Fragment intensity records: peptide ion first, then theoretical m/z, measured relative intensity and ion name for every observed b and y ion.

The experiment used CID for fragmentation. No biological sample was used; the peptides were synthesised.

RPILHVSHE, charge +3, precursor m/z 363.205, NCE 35
148.060: 23 (y1)
184.126: 2 (b3 2+)
186.579: 3 (y3 2+)
236.114: 3 (y4 2+)
240.668: 5 (b4 2+)
254.161: 11 (b2)
285.119: 27 (y2)
304.643: 95 (y5 2+)
309.198: 80 (b5 2+)
358.732: 2 (b6 2+)
367.245: 8 (b3)
372.151: 20 (y3)
402.248: 8 (b7 2+)
417.727: 5 (y7 2+)
466.253: 9 (y8 2+)
471.220: 100 (y4)
480.329: 75 (b4)
608.279: 41 (y5)
617.388: 12 (b5)
716.457: 11 (b6)
721.363: 3 (y6)
803.489: 6 (b7)

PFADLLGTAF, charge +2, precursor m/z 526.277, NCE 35
166.086: 12 (y1)
237.123: 9 (y2)
245.128: 1 (b2)
316.166: 2 (b3)
338.171: 2 (y3)
395.193: 55 (y4)
431.193: 4 (b4)
508.277: 48 (y5)
544.277: 22 (b5)
621.361: 3 (y6)
657.361: 100 (b6)
714.382: 2 (b7)
736.388: 2 (y7)
815.430: 12 (b8)
886.467: 39 (b9)

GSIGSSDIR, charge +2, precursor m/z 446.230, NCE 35
145.061: 1 (b2)
175.119: 3 (y1)
258.145: 9 (b3)
288.203: 7 (y2)
315.166: 14 (b4)
374.203: 71 (y7 2+)
402.198: 10 (b5)
403.230: 9 (y3)
417.719: 12 (y8 2+)
489.230: 2 (b6)
490.262: 22 (y4)
577.294: 33 (y5)
604.257: 5 (b7)
634.315: 100 (y6)
717.341: 2 (b8)
747.400: 5 (y7)

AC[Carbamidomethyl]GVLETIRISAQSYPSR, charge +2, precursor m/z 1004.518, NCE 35
289.096: 5 (b3)
359.204: 26 (y3)
388.165: 9 (b4)
500.766: 12 (b9 2+)
501.249: 10 (b5)
504.759: 10 (y9 2+)
522.267: 22 (y4)
557.308: 12 (b10 2+)
582.810: 19 (y10 2+)
609.299: 29 (y5)
630.292: 21 (b6)
689.875: 100 (y12 2+)
700.372: 33 (b13 2+)
731.339: 10 (b7)
737.358: 21 (y6)
743.888: 12 (b14 2+)
754.397: 9 (y13 2+)
808.395: 40 (y7)
810.939: 26 (y14 2+)
825.419: 7 (b15 2+)
844.423: 9 (b8)
860.473: 9 (y15 2+)
888.984: 74 (y16 2+)
895.427: 78 (y8)
917.462: 9 (b17 2+)
968.999: 33 (y17 2+)
1008.511: 17 (y9)
1113.609: 19 (b10)
1164.612: 9 (y10)
1200.641: 21 (b11)
1271.678: 14 (b12)
1277.696: 3 (y11)
1399.736: 36 (b13)
1486.768: 28 (b14)
1620.870: 5 (y14)
1649.832: 76 (b15)
1719.939: 3 (y15)
1746.884: 2 (b16)
1833.916: 17 (b17)

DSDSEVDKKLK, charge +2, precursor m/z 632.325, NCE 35
203.066: 2 (b2)
260.197: 8 (y2)
316.211: 1 (y5 2+)
318.093: 3 (b3)
365.745: 3 (y6 2+)
388.292: 17 (y3)
405.125: 4 (b4)
430.266: 2 (y7 2+)
473.782: 60 (y8 2+)
502.730: 4 (b9 2+)
516.387: 58 (y4)
531.295: 32 (y9 2+)
534.168: 12 (b5)
559.272: 17 (b10 2+)
574.812: 100 (y10 2+)
730.482: 27 (y6)
748.263: 21 (b7)
859.525: 11 (y7)
876.358: 5 (b8)
946.557: 9 (y8)
1004.453: 29 (b9)
1061.584: 4 (y9)
1117.537: 27 (b10)